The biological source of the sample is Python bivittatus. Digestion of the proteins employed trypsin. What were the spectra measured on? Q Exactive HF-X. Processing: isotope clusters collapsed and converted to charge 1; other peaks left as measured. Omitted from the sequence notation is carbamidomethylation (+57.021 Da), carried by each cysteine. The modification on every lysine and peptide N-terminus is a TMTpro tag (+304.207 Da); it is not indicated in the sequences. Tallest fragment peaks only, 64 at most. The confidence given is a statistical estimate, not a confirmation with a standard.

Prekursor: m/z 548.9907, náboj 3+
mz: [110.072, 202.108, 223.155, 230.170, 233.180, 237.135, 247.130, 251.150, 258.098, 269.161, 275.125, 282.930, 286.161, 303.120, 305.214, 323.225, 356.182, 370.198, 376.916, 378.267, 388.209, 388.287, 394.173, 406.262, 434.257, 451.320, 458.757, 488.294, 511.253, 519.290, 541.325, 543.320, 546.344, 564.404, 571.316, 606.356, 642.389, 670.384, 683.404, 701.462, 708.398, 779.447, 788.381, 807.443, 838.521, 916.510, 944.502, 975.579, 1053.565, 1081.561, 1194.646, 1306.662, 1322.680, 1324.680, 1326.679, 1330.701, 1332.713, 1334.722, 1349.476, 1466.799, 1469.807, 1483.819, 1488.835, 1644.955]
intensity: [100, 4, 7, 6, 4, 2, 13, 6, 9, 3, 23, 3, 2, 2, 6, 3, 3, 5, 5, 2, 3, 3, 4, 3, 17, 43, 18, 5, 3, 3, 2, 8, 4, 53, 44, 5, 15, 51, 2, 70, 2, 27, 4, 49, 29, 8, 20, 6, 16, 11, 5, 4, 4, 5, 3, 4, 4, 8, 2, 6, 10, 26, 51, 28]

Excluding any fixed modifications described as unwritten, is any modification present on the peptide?
No, none to report.

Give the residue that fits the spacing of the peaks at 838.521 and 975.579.
The residue mass of histidine (H) is 137.059, which matches the gap of 137.058.

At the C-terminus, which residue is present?
Lysine (K)

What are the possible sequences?
EHVHHHLK
Reliability: 99%
Not ruled out: none

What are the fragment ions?
H immonium 110.072, int HL-CO 223.155, int HV 237.135, int HH-CO 247.130, int HL 251.150, int HH 275.125, b2^2+ 286.161, cleaved tag 305.214, int HHL 388.209, a1 406.262, b1 434.257, y1 451.320, y5^2+ 488.294, int HVHH 511.253, precursor-NH3^3+ 543.320, y2 564.404, b2 571.316, y7^2+ 606.356, a3 642.389, b3 670.384, y3 701.462, a4 779.447, b4 807.443, y4 838.521, a5 916.510, b5 944.502, y5 975.579, a6 1053.565, b6 1081.561, b7 1194.646, precursor 1644.955

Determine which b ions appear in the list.
b1, b2, b3, b4, b5, b6 and b7.

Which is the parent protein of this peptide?
peptidyl-tRNA hydrolase (PTRHD1, A0A9F2WA24), residues 109 to 116.

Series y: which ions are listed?
y1, y2, y3, y4, y5 and y7.